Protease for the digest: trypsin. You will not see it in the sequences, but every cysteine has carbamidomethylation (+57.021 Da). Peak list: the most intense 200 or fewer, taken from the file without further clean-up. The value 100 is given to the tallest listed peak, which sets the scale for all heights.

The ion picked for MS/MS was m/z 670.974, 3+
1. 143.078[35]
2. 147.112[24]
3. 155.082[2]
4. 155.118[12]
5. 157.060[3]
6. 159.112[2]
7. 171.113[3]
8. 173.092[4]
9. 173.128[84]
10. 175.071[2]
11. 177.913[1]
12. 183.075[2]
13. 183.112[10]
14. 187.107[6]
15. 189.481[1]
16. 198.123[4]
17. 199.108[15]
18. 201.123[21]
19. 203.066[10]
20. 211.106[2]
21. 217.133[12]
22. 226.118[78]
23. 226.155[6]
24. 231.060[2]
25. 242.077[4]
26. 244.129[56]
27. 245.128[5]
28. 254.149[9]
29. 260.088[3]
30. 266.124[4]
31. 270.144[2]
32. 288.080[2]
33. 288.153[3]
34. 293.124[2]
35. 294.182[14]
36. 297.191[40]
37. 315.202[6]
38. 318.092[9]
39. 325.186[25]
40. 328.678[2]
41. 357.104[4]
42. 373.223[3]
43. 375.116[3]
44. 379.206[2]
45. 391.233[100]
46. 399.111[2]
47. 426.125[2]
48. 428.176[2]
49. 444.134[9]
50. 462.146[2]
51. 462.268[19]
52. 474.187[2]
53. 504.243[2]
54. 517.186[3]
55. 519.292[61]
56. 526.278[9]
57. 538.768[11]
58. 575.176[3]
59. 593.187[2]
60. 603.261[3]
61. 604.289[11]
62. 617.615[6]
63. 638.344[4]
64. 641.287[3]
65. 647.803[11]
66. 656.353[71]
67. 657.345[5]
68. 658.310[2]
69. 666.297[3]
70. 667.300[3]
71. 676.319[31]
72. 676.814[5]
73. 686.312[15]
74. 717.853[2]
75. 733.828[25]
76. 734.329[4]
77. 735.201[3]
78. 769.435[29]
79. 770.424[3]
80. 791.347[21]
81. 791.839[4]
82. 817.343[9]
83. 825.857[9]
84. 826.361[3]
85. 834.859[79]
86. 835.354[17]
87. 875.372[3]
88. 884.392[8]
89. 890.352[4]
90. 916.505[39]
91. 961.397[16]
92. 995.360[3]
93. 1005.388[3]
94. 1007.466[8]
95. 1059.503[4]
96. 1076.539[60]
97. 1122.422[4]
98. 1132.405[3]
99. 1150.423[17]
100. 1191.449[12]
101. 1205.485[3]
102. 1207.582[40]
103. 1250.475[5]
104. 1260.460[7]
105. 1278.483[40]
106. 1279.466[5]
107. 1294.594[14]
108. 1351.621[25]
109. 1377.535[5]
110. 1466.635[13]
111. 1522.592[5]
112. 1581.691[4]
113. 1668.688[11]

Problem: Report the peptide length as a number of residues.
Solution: Residues: 19.

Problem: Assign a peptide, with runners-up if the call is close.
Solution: AATVSDDGSMCFLHGAPFK (99%)

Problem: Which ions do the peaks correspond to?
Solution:
391.23,y3
173.13,int. TV-CO
834.86,y15(2+)
226.12,b3-H2O
656.35,y6
519.29,y5
1076.54,y9
244.13,b3
1207.58,y10
916.51,y8
676.32,y12(2+)
769.44,y7
325.19,b4-H2O
733.83,y13(2+)
1351.62,y12
147.11,y1
201.12,int. TV
791.35,y14(2+)
462.27,y4
835.35,y15(2+) iso1
1294.59,y11
294.18,y2
1466.64,y13
217.13,int. PF-CO
1668.69,y15
604.29,y10(2+)
538.77,y9(2+)
647.80,y11(2+)
203.07,int. SD
183.11,int. TV-H2O
825.86,y15-H2O(2+)
318.09,int. SDD
884.39,y16(2+)
187.11,int. VS
245.13,int. PF
242.08,int. DGS-H2O
173.09,int. AT
734.33,y13(2+) iso1
1581.69,y14
266.12,int. HGA
1059.50,y9-NH3
375.12,int. SDDG
373.22,y3-H2O
875.37,y16-H2O(2+)
260.09,int. DGS
288.15,int. TVS
826.36,y15-H2O(2+) iso1
155.08,int. AT-H2O
379.21,int. LHGA
288.08,int. DDG
175.07,int. SD-CO
159.11,int. VS-CO
231.06,int. DD
328.68,y6(2+)
270.14,int. TVS-H2O